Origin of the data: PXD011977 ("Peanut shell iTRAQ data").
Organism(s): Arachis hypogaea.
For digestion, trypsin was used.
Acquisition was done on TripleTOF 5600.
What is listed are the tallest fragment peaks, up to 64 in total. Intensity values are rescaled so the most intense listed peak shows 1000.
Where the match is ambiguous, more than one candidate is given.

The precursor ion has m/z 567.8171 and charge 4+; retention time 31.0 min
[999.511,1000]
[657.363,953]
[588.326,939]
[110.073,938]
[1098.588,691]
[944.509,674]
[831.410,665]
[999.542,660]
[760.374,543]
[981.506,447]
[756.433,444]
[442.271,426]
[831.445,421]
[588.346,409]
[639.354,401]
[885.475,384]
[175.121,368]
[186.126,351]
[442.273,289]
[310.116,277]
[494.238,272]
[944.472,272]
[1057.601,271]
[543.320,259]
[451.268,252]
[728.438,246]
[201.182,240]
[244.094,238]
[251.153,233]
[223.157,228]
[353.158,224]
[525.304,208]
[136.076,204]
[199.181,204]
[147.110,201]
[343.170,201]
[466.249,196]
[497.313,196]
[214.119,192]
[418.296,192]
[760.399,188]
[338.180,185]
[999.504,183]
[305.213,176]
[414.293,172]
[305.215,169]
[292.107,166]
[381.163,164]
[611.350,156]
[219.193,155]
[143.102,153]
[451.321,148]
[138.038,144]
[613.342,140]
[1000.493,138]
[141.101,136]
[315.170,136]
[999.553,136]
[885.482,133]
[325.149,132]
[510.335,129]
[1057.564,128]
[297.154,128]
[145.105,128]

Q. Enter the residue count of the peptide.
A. Residues: 17.

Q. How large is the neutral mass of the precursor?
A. Neutral mass = 4 × (m/z − 1.00728) = 2267.239 Da.

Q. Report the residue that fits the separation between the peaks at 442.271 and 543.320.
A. Delta = 101.049; match: threonine (T) (residue mass 101.048).

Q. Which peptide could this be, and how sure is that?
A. [iTRAQ8plex]-HTNVENVLILAGDHLYR
How sure: 99%

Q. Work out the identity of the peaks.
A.
175.121 y1
338.180 y2
451.268 y3
588.326 y4
760.374 y6
831.410 y7
442.271 b1
543.320 b2
657.363 b3
756.433 b4
885.475 b5
999.511 b6
1098.588 b7
343.170 y5-H2O++
525.304 b2-H2O
639.354 b3-H2O
981.506 b6-H2O
728.438 a4
186.126 internal-NV-CO
214.119 internal-NV
223.157 internal-HL-CO
244.094 internal-EN
251.153 internal-HL
310.116 internal-GDH
110.073 immonium H
136.076 immonium Y
305.213 whole tag

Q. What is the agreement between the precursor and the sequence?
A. Theory gives m/z 567.8155; the error is then +2.8 ppm.

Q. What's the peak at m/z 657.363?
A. Ion: b3. m/z: 657.363. Corresponds to the first 3 residues (HTN), charge 1+.

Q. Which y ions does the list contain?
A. y1, y2, y3, y4, y6 and y7.

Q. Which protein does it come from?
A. Glucose-1-phosphate adenylyltransferase (Ahy_A03g016516, A0A445E3G2), residues 199 to 215; number of other genes with the same peptide: 1.